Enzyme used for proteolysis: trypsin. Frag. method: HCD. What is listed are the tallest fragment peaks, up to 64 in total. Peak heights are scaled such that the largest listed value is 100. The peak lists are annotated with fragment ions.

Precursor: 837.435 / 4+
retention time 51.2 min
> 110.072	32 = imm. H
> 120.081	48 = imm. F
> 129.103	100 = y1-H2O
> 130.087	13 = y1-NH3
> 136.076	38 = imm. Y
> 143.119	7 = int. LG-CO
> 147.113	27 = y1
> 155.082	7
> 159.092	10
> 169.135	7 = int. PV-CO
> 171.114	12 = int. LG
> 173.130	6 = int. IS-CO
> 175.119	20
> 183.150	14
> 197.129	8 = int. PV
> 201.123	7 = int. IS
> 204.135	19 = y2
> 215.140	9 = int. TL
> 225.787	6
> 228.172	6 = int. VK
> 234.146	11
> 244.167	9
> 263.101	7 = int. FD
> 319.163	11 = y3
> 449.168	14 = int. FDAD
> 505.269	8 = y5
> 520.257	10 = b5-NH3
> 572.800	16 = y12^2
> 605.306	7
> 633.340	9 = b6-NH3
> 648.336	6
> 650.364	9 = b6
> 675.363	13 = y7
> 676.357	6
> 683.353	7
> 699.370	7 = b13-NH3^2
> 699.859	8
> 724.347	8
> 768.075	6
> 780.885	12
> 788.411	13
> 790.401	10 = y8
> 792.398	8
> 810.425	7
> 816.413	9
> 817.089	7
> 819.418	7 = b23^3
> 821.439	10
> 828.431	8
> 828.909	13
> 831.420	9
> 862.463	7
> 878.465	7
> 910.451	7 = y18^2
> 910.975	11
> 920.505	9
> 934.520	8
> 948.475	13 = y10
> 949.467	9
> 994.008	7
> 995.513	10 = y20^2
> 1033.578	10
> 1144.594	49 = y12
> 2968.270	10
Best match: QASHLLKYDSTLGIFDADVKPVGTDGISVDGK [90%]
Modified residues: none; Molecular formula: C148H236N38O50; Matched intensity: 64%; Bonds covered: 12 of 31; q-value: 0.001; Neutral mass: 3345.711 Da